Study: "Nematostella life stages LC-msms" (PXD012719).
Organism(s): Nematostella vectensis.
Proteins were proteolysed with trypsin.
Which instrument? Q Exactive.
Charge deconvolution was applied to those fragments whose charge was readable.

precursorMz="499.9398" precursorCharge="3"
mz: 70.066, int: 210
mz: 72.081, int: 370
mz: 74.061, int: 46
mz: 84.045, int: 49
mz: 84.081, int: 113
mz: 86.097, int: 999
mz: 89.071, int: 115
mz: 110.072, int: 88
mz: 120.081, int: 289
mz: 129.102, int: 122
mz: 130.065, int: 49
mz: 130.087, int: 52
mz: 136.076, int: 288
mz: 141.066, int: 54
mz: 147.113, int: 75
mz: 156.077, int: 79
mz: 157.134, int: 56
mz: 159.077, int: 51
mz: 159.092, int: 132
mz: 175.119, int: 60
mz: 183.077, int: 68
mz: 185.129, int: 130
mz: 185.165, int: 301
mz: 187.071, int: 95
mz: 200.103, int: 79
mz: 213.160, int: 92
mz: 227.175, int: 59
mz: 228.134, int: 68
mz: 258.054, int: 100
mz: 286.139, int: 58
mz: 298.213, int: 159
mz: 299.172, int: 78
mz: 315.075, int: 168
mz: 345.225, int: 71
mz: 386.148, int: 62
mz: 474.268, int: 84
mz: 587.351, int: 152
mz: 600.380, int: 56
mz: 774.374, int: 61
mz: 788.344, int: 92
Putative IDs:
#1 AQLNALLFDVHEK (confidence 0.90)
PTMs: none; Elemental formula: C68H108N18O20; Share of listed intensity explained: 50%; Backbone bonds with an ion: 3 of 12; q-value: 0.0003; Measured neutral mass: 1496.798 Da; Stretches of unproven order: A1-Q2, L3-L7, F8-E12
Annotation:
72.081 → immonium V
74.061 → y1^2
84.045 → immonium E-H2O
84.081 → immonium K-NH3
86.097 → immonium L/I
110.072 → immonium H
120.081 → immonium F
129.102 → y1-H2O
130.087 → y1-NH3
147.113 → y1
183.077 → b2-NH3
200.103 → b2
298.213 → internal ALL
299.172 → internal LNA
774.374 → y6